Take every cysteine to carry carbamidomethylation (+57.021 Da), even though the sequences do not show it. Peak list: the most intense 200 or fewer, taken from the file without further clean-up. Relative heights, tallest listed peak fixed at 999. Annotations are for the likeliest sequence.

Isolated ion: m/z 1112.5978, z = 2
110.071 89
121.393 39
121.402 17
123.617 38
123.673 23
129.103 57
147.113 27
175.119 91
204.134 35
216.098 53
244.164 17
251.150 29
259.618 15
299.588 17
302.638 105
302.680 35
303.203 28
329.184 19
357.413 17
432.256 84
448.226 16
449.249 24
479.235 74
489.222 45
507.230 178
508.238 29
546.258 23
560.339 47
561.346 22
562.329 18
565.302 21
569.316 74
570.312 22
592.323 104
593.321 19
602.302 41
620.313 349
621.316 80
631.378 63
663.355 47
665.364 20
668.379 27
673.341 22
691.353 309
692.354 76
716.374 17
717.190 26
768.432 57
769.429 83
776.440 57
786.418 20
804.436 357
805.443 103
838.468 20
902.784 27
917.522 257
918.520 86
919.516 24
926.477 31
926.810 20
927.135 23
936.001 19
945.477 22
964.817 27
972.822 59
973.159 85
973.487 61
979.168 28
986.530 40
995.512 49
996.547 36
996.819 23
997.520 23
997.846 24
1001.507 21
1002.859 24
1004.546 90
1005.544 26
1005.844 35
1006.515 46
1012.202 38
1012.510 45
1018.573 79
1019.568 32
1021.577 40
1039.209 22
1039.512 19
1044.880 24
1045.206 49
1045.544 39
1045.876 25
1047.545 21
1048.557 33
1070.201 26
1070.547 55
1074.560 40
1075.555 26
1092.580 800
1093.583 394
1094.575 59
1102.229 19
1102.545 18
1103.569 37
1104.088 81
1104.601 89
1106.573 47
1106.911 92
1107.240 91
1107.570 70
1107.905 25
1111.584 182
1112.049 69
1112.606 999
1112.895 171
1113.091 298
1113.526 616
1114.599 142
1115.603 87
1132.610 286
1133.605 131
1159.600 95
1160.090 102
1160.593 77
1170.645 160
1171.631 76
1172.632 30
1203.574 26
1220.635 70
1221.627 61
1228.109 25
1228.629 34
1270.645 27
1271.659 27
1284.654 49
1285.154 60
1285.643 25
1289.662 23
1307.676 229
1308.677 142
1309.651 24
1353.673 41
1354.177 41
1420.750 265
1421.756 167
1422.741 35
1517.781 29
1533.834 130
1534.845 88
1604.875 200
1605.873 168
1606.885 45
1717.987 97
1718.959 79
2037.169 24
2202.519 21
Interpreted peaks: y1 at 175.119 | y4 at 432.256 | y5 at 569.316 | y6 at 668.379 | y7 at 769.429 | y9 at 995.512 | y10 at 1092.580 | y11 at 1220.635 | y12 at 1307.676 | y13 at 1420.750 | y14 at 1533.834 | y15 at 1604.875 | b6 at 507.230 | b7 at 620.313 | b8 at 691.353 | b9 at 804.436 | b10 at 917.522 | b11 at 1004.546 | b12 at 1132.610 | y10-H2O at 1074.560 | y12-H2O at 1289.662 | b6-H2O at 489.222 | b7-H2O at 602.302 | b8-H2O at 673.341 | b9-H2O at 786.418 | b11-H2O at 986.530 | b12-H2O at 1114.599 | a6 at 479.235 | a7 at 592.323 | a8 at 663.355 | a9 at 776.440 | precursor-NH3++ at 1104.088 | internal SQ at 216.098 | internal HL at 251.150 | internal LSQ at 329.184 | internal PTHL at 449.249 | immonium H at 110.071 | b6 M+1 at 508.238 | a7 M+1 at 593.321 | b7 M+1 at 621.316 | b8 M+1 at 692.354 | b9 M+1 at 805.443 | b10 M+1 at 918.520 | b10 M+2 at 919.516 | b11 M+1 at 1005.544 | y10-H2O M+1 at 1075.555 | y10 M+1 at 1093.583 | b12-H2O M+1 at 1115.603 | b12 M+1 at 1133.605 | y12 M+1 at 1308.677 | y13 M+1 at 1421.756 | y14 M+1 at 1534.845 | y15 M+1 at 1605.873 | y15 M+2 at 1606.885
Rank 1: GGGPTHLAILSQPPETVHGSLR, 99%
Intensity explained: 52% | Cleavages seen: 13 of 21 | Precursor neutral mass: 2223.181 Da

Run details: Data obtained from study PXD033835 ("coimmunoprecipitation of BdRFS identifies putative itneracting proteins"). The analysed material came from Brachypodium distachyon. The study looks for proteins that interact with the Brachypodium distachyon Regulator of Stress and Flowering protein (BdRFS) in healthy leaf tissue. An N-terminally His-SUMO-tagged BdRFS, truncated by its first 45 residues to make it soluble, was used as bait for co-immunoprecipitation, and the eluted proteins were identified by LC-MS/MS. Sample details: material: leaf; health: healthy; extract: co-immunoprecipitation eluate, in-gel trypsin digest. Digested with trypsin. Spectra were acquired by HCD fragmentation; the instrument was Q Exactive HF.